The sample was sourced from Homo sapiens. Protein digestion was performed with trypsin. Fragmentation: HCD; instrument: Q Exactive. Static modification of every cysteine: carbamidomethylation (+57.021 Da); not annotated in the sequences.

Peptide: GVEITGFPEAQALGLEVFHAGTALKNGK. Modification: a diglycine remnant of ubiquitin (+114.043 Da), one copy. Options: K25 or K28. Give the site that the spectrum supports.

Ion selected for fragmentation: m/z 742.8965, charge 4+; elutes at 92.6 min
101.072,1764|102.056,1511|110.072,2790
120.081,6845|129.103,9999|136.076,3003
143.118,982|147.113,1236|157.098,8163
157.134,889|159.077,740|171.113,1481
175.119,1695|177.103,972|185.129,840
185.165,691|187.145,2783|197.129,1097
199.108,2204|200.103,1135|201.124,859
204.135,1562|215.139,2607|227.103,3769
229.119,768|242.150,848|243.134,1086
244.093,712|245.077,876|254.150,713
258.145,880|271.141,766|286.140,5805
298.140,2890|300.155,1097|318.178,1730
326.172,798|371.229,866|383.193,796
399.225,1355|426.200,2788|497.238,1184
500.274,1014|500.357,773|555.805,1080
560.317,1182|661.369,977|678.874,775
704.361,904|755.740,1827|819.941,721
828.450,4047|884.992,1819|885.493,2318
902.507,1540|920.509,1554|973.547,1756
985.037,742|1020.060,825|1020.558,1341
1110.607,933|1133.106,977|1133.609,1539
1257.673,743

site: K25 | peptide: GVEITGFPEAQALGLEVFHAGTALK(+114.04)NGK. Supporting ion data: y1 at 147.113 and y2 at 204.135. Fit: K25, not K28.

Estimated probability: 0.99
Peak labels: 101.07 -> imm Q | 102.06 -> imm E | 110.07 -> imm H | 120.08 -> imm F | 129.10 -> a2 | 143.12 -> int. LG-CO | 147.11 -> y1 | 157.10 -> b2 | 157.13 -> int. AL-CO | 159.08 -> int. TG | 171.11 -> int. LG | 185.13 -> int. AL | 187.15 -> int. IT-CO | 197.13 -> int. IT-H2O | 199.11 -> int. PE-CO | 200.10 -> int. AQ | 201.12 -> int. VE-CO | 204.14 -> y2 | 215.14 -> int. IT | 227.10 -> int. PE | 229.12 -> int. VE | 242.15 -> int. ALG | 243.13 -> int. EI | 258.15 -> a3 | 271.14 -> int. AQA | 286.14 -> b3 | 298.14 -> int. PEA | 300.16 -> int. GLE | 318.18 -> y3 | 371.23 -> a4 | 399.23 -> b4 | 426.20 -> int. PEAQ | 497.24 -> int. PEAQA | 500.27 -> b5 | 555.81 -> y10^2 | 560.32 -> y4 | 678.87 -> y12^2 | 704.36 -> b7 | 755.74 -> y21^3 | 819.94 -> y15-NH3^2 | 828.45 -> y15^2 | 884.99 -> y16^2 | 885.49 -> y16^2 13C | 902.51 -> y8 | 920.51 -> y17^2 | 973.55 -> y9 | 1020.06 -> y19^2 | 1020.56 -> y19^2 13C | 1110.61 -> y10 | 1133.11 -> y21^2 | 1133.61 -> y21^2 13C | 1257.67 -> y11